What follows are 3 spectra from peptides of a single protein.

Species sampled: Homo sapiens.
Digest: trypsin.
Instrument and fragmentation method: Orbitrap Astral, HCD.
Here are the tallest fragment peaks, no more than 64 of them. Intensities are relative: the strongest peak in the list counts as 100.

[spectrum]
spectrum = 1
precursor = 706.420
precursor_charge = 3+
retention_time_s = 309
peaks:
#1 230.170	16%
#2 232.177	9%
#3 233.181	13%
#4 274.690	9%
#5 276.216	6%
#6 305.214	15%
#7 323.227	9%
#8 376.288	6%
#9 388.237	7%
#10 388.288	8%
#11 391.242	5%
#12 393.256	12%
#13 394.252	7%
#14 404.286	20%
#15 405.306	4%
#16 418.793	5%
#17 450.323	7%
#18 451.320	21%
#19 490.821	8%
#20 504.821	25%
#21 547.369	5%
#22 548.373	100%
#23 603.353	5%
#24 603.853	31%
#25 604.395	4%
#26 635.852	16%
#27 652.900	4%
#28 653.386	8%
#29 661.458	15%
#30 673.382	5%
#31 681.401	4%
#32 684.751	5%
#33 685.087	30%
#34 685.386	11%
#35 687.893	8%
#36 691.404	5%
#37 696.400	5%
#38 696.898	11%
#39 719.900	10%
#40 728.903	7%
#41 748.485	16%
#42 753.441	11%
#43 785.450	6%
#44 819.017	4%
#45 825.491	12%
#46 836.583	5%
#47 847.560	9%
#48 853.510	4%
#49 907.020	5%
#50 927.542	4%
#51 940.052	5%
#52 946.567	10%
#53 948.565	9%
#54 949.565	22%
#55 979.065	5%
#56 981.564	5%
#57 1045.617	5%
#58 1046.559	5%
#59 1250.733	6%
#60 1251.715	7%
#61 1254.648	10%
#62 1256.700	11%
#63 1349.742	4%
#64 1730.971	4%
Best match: (+304.21)-VK(+304.21)GDM(+15.99)DVSLPK(+304.21) (prob. 0.99)
Annotation: y2 at 548.373; p-CH4SO+++ at 685.087; b4++ at 504.821; y1 at 451.320; b1 at 404.286; y4 at 748.485; b6++ at 635.852; y3 at 661.458; cleaved tag at 305.214; b7++ at 685.386; b8-H2O++ at 719.900; y2++ at 274.690; y5 at 847.560; b8++ at 728.903; b9++ at 785.450; a1 at 376.288; y7-CH4SO at 1045.617; b2 at 836.583; b2++ at 418.793

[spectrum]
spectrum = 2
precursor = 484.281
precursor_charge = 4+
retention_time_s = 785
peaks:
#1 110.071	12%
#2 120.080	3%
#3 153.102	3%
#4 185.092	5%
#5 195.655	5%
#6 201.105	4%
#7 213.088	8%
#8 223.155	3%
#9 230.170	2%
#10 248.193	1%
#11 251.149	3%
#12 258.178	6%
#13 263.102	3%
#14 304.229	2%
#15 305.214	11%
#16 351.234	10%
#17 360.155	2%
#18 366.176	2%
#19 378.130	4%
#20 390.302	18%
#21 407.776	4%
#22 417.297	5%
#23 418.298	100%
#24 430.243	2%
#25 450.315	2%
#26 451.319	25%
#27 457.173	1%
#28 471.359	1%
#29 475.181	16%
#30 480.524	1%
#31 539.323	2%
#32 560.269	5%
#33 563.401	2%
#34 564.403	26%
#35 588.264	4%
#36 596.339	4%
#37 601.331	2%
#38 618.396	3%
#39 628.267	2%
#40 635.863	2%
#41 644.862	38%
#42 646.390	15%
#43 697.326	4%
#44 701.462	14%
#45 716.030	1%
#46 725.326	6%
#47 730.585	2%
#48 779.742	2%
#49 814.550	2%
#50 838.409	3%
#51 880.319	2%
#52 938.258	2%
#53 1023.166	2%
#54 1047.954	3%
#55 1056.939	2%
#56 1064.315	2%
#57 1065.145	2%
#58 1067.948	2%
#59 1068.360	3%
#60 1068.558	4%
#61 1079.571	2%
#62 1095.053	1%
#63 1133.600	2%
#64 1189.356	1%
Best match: (+304.21)-IPMPDFDLHLK(+304.21) (prob. 0.99)
Annotation: b1 at 418.298; y8++ at 644.862; y2 at 564.403; y1 at 451.319; a1 at 390.302; internal PDFD at 475.181; b3 at 646.390; y3 at 701.462; immonium H at 110.071; cleaved tag at 305.214; y3++ at 351.234; internal PD at 213.088; internal PDFDLH at 725.326; internal PD-CO at 185.092; y4++ at 407.776; y7++ at 596.339; internal DFD at 378.130; internal PDFDL at 588.264; internal DF at 263.102; internal LH at 251.149; immonium F at 120.080; internal LH-CO at 223.155; a3 at 618.396; y4 at 814.550; y8+++ at 430.243; y8-H2O++ at 635.863; internal PDF at 360.155; internal DLH at 366.176

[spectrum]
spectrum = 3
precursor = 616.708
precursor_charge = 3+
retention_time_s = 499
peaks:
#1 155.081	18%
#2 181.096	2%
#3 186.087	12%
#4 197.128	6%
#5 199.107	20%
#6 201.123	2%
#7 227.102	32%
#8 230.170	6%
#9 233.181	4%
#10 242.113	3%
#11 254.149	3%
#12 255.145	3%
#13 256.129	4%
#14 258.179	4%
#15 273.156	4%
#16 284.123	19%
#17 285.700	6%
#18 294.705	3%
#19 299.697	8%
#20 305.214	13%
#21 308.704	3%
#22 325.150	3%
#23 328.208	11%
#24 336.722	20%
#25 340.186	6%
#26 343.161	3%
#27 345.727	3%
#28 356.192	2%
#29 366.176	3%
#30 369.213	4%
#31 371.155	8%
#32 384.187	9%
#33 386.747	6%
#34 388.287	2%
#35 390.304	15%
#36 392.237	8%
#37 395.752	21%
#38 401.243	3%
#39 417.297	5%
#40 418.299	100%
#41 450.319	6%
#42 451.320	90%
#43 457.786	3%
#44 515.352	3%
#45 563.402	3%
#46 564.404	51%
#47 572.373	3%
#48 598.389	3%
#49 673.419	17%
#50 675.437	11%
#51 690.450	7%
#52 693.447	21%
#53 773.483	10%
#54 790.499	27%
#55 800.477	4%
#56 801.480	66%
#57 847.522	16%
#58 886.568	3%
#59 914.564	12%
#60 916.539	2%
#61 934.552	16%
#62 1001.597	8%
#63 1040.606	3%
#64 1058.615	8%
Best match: (+304.21)-LPTGQISGPEIK(+304.21) (prob. 0.99)
Annotation: b1 at 418.299; y1 at 451.320; b5 at 801.480; y2 at 564.404; internal PE at 227.102; y4 at 790.499; y4++ at 395.752; y3 at 693.447; internal PT at 199.107; internal GPE at 284.123; internal GP at 155.081; b4 at 673.419; y6 at 934.552; y5 at 847.522; a1 at 390.304; cleaved tag at 305.214; internal GQ at 186.087; b6 at 914.564; y3-H2O at 675.437; a5 at 773.483; internal PTGQ at 384.187; b7 at 1001.597; internal SGPE at 371.155; b8 at 1058.615; internal PEI at 340.186; y4-H2O++ at 386.747; internal PTG at 256.129; b3-H2O at 598.389; a6 at 886.568; internal SGP at 242.113; b2 at 515.352; b8-H2O at 1040.606; y6-H2O at 916.539; internal IS at 201.123; internal PT-H2O at 181.096

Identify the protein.
Neuroblast differentiation-associated protein AHNAK (AHNAK, Q09666).